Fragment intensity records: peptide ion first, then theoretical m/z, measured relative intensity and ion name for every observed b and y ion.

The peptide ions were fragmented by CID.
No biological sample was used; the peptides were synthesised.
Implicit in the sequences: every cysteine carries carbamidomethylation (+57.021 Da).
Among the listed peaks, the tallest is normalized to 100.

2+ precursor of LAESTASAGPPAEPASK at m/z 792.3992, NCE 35
234.145   1 [y2] | 305.182   1 [y3] | 314.171   2 [b3] | 398.714   1 [y8(2+)] | 401.203   1 [b4] |
402.235   33 [y4] | 427.224   1 [y9(2+)] | 462.743   1 [y10(2+)] | 502.251   2 [b5] | 506.259   1 [y11(2+)] |
531.277   7 [y5] | 573.288   6 [b6] | 592.301   1 [y13(2+)] | 602.314   3 [y6] | 635.817   2 [y14(2+)] |
660.320   6 [b7] | 699.367   6 [y7] | 700.339   5 [y15(2+)] | 731.357   20 [b8] | 788.378   1 [b9] |
796.420   5 [y8] | 853.441   100 [y9] | 885.431   1 [b10] | 924.479   23 [y10] | 982.484   1 [b11] |
1011.511   33 [y11] | 1053.521   5 [b12] | 1082.548   14 [y12] | 1182.564   25 [b13] | 1183.595   20 [y13] |
1270.627   3 [y14] | 1279.616   1 [b14] | 1350.654   3 [b15] | 1399.670   1 [y15] | 1437.686   2 [b16]

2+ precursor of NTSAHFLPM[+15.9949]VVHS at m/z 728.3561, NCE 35
216.098   2 [b2] | 243.109   18 [y2] | 303.130   1 [b3] | 342.177   6 [y3] | 343.171   1 [y6(2+)] |
374.167   1 [b4] | 386.193   1 [b7(2+)] | 441.246   3 [y4] | 473.247   1 [y8(2+)] | 508.237   8 [b9(2+)] |
511.226   23 [b5] | 541.776   17 [y9(2+)] | 557.771   13 [b10(2+)] | 577.295   8 [y10(2+)] | 588.281   5 [y5] |
607.305   7 [b11(2+)] | 620.811   33 [y11(2+)] | 658.294   39 [b6] | 671.335   7 [y12(2+)] | 675.835   100 [b12(2+)] |
685.334   79 [y6] | 771.378   65 [b7] | 798.418   32 [y7] | 868.431   2 [b8] | 945.486   39 [y8] |
1015.467   6 [b9] | 1082.545   21 [y9] | 1114.535   16 [b10] | 1153.582   7 [y10] | 1213.603   75 [b11] |
1240.614   4 [y11]

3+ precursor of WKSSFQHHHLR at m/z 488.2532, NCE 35
158.094   1 [b2(2+)] | 175.119   4 [y1] | 213.135   1 [y3(2+)] | 245.126   1 [b4(2+)] | 281.664   5 [y4(2+)] |
288.203   3 [y2] | 315.182   5 [b2] | 318.661   1 [b5(2+)] | 350.194   5 [y5(2+)] | 382.690   1 [b6(2+)] |
402.214   2 [b3] | 414.223   2 [y6(2+)] | 425.262   9 [y3] | 451.219   4 [b7(2+)] | 487.757   1 [y7(2+)] |
519.749   4 [b8(2+)] | 531.273   10 [y8(2+)] | 562.321   7 [y4] | 574.789   100 [y9(2+)] | 588.278   4 [b9(2+)] |
636.314   2 [b5] | 638.837   24 [y10(2+)] | 644.820   11 [b10(2+)] | 699.380   4 [y5] | 764.373   2 [b6] |
827.438   1 [y6] | 901.432   1 [b7] | 974.507   1 [y7] | 1038.490   1 [b8] | 1061.539   1 [y8]

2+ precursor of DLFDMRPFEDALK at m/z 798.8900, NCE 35
229.118   2 [b2] | 260.197   5 [y2] | 331.234   22 [y3] | 376.187   2 [b3] | 410.216   1 [y7(2+)] |
438.208   1 [b7(2+)] | 446.261   14 [y4] | 488.267   1 [y8(2+)] | 491.214   7 [b4] | 553.787   100 [y9(2+)] |
575.304   4 [y5] | 576.263   4 [b9(2+)] | 611.300   5 [y10(2+)] | 622.254   2 [b5] | 633.777   5 [b10(2+)] |
669.295   15 [b11(2+)] | 684.834   18 [y11(2+)] | 722.372   3 [y6] | 725.837   6 [b12(2+)] | 741.376   92 [y12(2+)] |
778.355   36 [b6] | 819.425   24 [y7] | 875.408   1 [b7] | 975.526   4 [y8] | 1022.476   6 [b8] |
1106.566   16 [y9] | 1151.519   22 [b9] | 1221.593   4 [y10] | 1266.546   41 [b10] | 1337.583   29 [b11] |
1368.662   2 [y11] | 1450.667   37 [b12] | 1481.746   1 [y12]

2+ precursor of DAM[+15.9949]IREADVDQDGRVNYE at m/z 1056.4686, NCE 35
311.124   1 [y2] | 334.107   1 [b3] | 425.167   1 [y3] | 447.191   1 [b4] | 509.237   1 [b9(2+)] |
524.235   1 [y4] | 548.239   1 [y9(2+)] | 603.292   1 [b5] | 630.780   1 [b11(2+)] | 655.286   1 [y11(2+)] |
680.336   1 [y5] | 688.293   1 [b12(2+)] | 732.334   2 [b6] | 737.358   100 [y6] | 755.326   1 [y13(2+)] |
794.855   4 [b14(2+)] | 803.372   6 [b7] | 833.377   3 [y14(2+)] | 844.389   1 [b15(2+)] | 852.385   5 [y7] |
889.919   4 [y15(2+)] | 901.410   6 [b16(2+)] | 918.399   43 [b8] | 963.437   25 [y16(2+)] | 980.443   66 [y8] |
982.942   6 [b17(2+)] | 1017.467   9 [b9] | 1095.470   6 [y9] | 1132.494   46 [b10] | 1194.539   78 [y10] |
1260.552   5 [b11] | 1309.566   4 [y11] | 1375.579   44 [b12] | 1380.603   5 [y12] | 1432.601   1 [b13] |
1509.645   4 [y13] | 1588.702   1 [b14] | 1665.746   1 [y14]

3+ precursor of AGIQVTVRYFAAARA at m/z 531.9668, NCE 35
159.100   1 [y3(2+)] | 194.619   1 [y4(2+)] | 230.137   1 [y5(2+)] | 242.150   16 [b3] | 246.156   2 [y2] |
303.672   3 [y6(2+)] | 317.193   10 [y3] | 370.208   10 [b4] | 385.203   4 [y7(2+)] | 388.230   32 [y4] |
413.251   34 [b8(2+)] | 459.267   73 [y5] | 463.254   31 [y8(2+)] | 469.277   26 [b5] | 494.782   22 [b9(2+)] |
512.788   41 [y9(2+)] | 563.312   73 [y10(2+)] | 568.317   32 [b10(2+)] | 570.325   6 [b6] | 603.835   29 [b11(2+)] |
606.336   25 [y6] | 612.846   83 [y11(2+)] | 639.354   11 [b12(2+)] | 669.393   11 [b7] | 674.872   6 [b13(2+)] |
676.875   100 [y12(2+)] | 733.417   12 [y13(2+)] | 752.923   27 [b14(2+)] | 761.928   15 [y14(2+)] | 769.399   17 [y7] |
825.494   4 [b8] | 925.500   1 [y8] | 988.557   6 [b9] | 1135.626   1 [b10]

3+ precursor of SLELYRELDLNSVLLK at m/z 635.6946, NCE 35
187.144   1 [y3(2+)] | 201.123   5 [b2] | 260.197   1 [y2] | 280.194   1 [y5(2+)] | 330.166   5 [b3] |
337.216   1 [y6(2+)] | 373.281   2 [y3] | 381.711   1 [b6(2+)] | 393.758   2 [y7(2+)] | 443.250   4 [b4] |
446.232   1 [b7(2+)] | 451.271   1 [y8(2+)] | 472.349   2 [y4] | 502.774   8 [b8(2+)] | 507.813   1 [y9(2+)] |
559.381   4 [y5] | 560.288   7 [b9(2+)] | 572.335   3 [y10(2+)] | 606.313   3 [b5] | 616.830   33 [b10(2+)] |
650.385   5 [y11(2+)] | 673.424   12 [y6] | 717.367   2 [b12(2+)] | 731.917   23 [y12(2+)] | 762.414   1 [b6] |
766.901   4 [b13(2+)] | 786.508   6 [y7] | 788.459   32 [y13(2+)] | 823.443   8 [b14(2+)] | 852.980   100 [y14(2+)] |
879.985   6 [b15(2+)] | 891.457   4 [b7] | 901.535   14 [y8] | 909.522   1 [y15(2+)] | 1004.541   2 [b8] |
1014.619   1 [y9] | 1119.568   3 [b9] | 1143.662   1 [y10] | 1232.652   1 [b10] | 1346.695   1 [b11] |
1462.826   1 [y12] | 1532.796   1 [b13]

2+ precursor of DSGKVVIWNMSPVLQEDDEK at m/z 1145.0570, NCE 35
388.183   5 [b4] | 391.182   5 [y3] | 487.251   14 [b5] | 506.209   6 [y4] | 580.278   1 [y10(2+)] |
586.320   22 [b6] | 609.303   1 [b11(2+)] | 635.252   13 [y5] | 699.404   30 [b7] | 702.819   1 [y12(2+)] |
707.363   1 [b13(2+)] | 763.310   13 [y6] | 795.859   2 [y13(2+)] | 827.935   3 [b15(2+)] | 852.401   1 [y14(2+)] |
876.395   28 [y7] | 885.483   26 [b8] | 892.456   2 [b16(2+)] | 951.469   1 [y16(2+)] | 975.463   5 [y8] |
999.526   10 [b9] | 1007.483   3 [b18(2+)] | 1015.517   11 [y17(2+)] | 1044.027   10 [y18(2+)] | 1072.004   9 [b19(2+)] |
1072.516   76 [y9] | 1087.544   62 [y19(2+)] | 1130.566   12 [b10] | 1159.548   52 [y10] | 1217.598   26 [b11] |
1290.588   35 [y11] | 1314.651   2 [b12] | 1404.631   63 [y12] | 1413.719   16 [b13] | 1526.804   15 [b14] |
1590.710   100 [y13] | 1654.862   10 [b15] | 1703.795   48 [y14] | 1783.905   5 [b16] | 1802.863   27 [y15] |
1898.932   9 [b17] | 1901.931   9 [y16]

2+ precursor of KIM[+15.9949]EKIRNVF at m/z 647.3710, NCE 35
242.186   1 [b2] | 265.155   1 [y2] | 379.198   2 [y3] | 380.225   1 [b6(2+)] | 388.742   1 [y6(2+)] |
389.222   2 [b3] | 453.264   2 [y7(2+)] | 458.276   5 [b7(2+)] | 515.297   12 [b8(2+)] | 518.264   12 [b4] |
526.781   36 [y8(2+)] | 535.299   22 [y4] | 564.832   100 [b9(2+)] | 583.324   59 [y9(2+)] | 759.443   6 [b6] |
776.478   22 [y6] | 905.520   15 [y7] | 915.544   4 [b7] | 1029.587   1 [b8] | 1052.556   12 [y8] |
1128.656   1 [b9] | 1165.640   4 [y9]

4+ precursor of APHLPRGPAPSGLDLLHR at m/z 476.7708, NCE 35
142.425   1 [y3(3+)] | 153.582   1 [b3(2+)] | 156.593   2 [y2(2+)] | 169.097   3 [b2] | 175.119   6 [y1] |
180.120   1 [y4(3+)] | 210.124   1 [b4(2+)] | 213.135   6 [y3(2+)] | 218.462   1 [y5(3+)] | 256.157   1 [y6(3+)] |
269.677   17 [y4(2+)] | 275.164   1 [y7(3+)] | 276.161   2 [b8(3+)] | 304.175   1 [y8(3+)] | 306.156   6 [b3] |
312.178   29 [y2] | 327.190   13 [y5(2+)] | 332.191   1 [b10(3+)] | 336.526   3 [y9(3+)] | 336.701   3 [b6(2+)] |
360.205   3 [y10(3+)] | 361.202   5 [b11(3+)] | 365.211   4 [b7(2+)] | 380.209   3 [b12(3+)] | 383.732   6 [y6(2+)] |
392.556   3 [y11(3+)] | 411.563   3 [y12(3+)] | 412.243   7 [y7(2+)] | 419.240   10 [b4] | 425.262   42 [y3] |
449.256   19 [b9(2+)] | 456.246   24 [b14(3+)] | 493.940   2 [b15(3+)] | 495.948   31 [y14(3+)] | 497.783   2 [b10(2+)] |
504.285   6 [y9(2+)] | 516.293   3 [b5] | 533.642   37 [y15(3+)] | 538.346   19 [y4] | 541.299   6 [b11(2+)] |
569.809   41 [b12(2+)] | 577.321   11 [b17(3+)] | 579.329   100 [y16(3+)] | 588.330   3 [y11(2+)] | 616.841   12 [y12(2+)] |
626.352   17 [b13(2+)] | 653.373   20 [y5] | 672.394   1 [b6] | 683.865   53 [b14(2+)] | 729.415   2 [b7] |
740.407   26 [b15(2+)] | 743.418   13 [y14(2+)] | 766.457   2 [y6] | 796.949   5 [b16(2+)] | 799.960   1 [y15(2+)] |
823.478   3 [y7] | 826.468   1 [b8] | 865.478   1 [b17(2+)] | 868.489   1 [y16(2+)] | 897.505   1 [b9] |
910.510   1 [y8] | 1078.600   1 [y10] | 1138.612   1 [b12] | 1175.653   1 [y11]

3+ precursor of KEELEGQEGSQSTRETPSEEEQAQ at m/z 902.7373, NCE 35
258.145   1 [b2] | 315.161   1 [b5(2+)] | 346.172   1 [y3] | 387.187   1 [b3] | 472.222   1 [b8(2+)] |
475.215   1 [y4] | 500.271   1 [b4] | 544.249   1 [b10(2+)] | 604.257   2 [y5] | 608.278   1 [b11(2+)] |
629.314   2 [b5] | 651.794   1 [b12(2+)] | 686.336   1 [b6] | 702.318   1 [b13(2+)] | 702.815   1 [y12(2+)] |
733.300   1 [y6] | 746.332   2 [y13(2+)] | 780.368   5 [b14(2+)] | 814.394   2 [b7] | 820.332   3 [y7] |
844.890   12 [b15(2+)] | 853.877   54 [y15(2+)] | 882.388   4 [y16(2+)] | 895.414   8 [b16(2+)] | 917.385   20 [y8] |
943.437   3 [b8] | 943.940   3 [b17(2+)] | 946.909   1 [y17(2+)] | 987.456   6 [b18(2+)] | 1000.458   1 [b9] |
1010.938   1 [y18(2+)] | 1018.432   3 [y9] | 1039.449   5 [y19(2+)] | 1051.977   23 [b19(2+)] | 1087.490   2 [b10] |
1116.499   20 [b20(2+)] | 1147.475   1 [y10] | 1160.512   3 [y21(2+)] | 1181.020   23 [b21(2+)] | 1215.549   2 [b11] |
1245.049   57 [b22(2+)] | 1280.568   100 [b23(2+)] | 1289.555   4 [y23(2+)] | 1302.581   1 [b12] | 1303.576   2 [y11] |
1403.629   1 [b13] | 1404.624   1 [y12] | 1491.656   1 [y13]

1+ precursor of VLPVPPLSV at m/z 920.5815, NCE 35
310.213   1 [b3] | 318.202   1 [y3] | 409.281   1 [b4] | 415.255   2 [y4] | 506.334   1 [b5] |
512.308   100 [y5] | 603.386   1 [b6] | 611.376   1 [y6] | 708.429   60 [y7] | 716.471   7 [b7] |
803.503   14 [b8] | 821.513   1 [y8]